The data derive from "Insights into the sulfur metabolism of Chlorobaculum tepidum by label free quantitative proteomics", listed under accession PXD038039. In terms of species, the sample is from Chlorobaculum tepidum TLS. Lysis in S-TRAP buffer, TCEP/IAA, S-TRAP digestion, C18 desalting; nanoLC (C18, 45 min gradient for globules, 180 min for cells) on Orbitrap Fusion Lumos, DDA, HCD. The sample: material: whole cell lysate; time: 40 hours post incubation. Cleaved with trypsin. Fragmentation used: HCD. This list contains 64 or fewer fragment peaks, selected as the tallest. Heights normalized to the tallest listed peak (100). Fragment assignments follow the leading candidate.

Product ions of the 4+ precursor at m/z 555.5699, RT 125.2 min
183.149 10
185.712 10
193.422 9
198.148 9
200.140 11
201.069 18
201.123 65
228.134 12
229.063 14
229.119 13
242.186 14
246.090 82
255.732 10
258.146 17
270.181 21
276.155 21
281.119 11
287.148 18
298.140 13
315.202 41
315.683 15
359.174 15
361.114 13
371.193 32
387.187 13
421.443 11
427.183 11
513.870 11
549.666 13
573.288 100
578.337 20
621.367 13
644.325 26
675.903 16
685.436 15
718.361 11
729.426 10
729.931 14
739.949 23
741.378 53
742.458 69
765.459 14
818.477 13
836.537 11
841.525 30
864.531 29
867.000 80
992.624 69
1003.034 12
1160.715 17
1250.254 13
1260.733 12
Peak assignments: y2 +EK 276.16, y5 +PAE 573.29, y5 2+ 287.15, y6 +A 644.33, y7 +P 741.38, y7 2+ 371.19, y15 2+ 818.48, y16 2+ +P 867.00, y16 3+ 578.34, b2 +MN 246.09, b3 +L 359.17, b12 2+ 675.90, b13 2+ +K 739.95, b15 3+ +PA 549.67, y2-H2O 258.15, y3-H2O 387.19, b2-NH3 229.06, internal-NL-CO 200.14, internal-NL 228.13, internal-LK 242.19, internal-PAE 298.14, internal-PAEE 427.18
Candidate sequences:
#1 MNLKPLADRVIVKPAPAEEK	high, 90%
Mods: none
Chemical formula: C99H171N27O28S
Share of listed intensity explained: 50%
Bond coverage: 9 of 19
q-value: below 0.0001
Organism: Chlorobaculum tepidum
Neutral mass: 2218.250 Da
Stretches of unproven order: M1-N2, L6-V12, P16-E18, E19-K20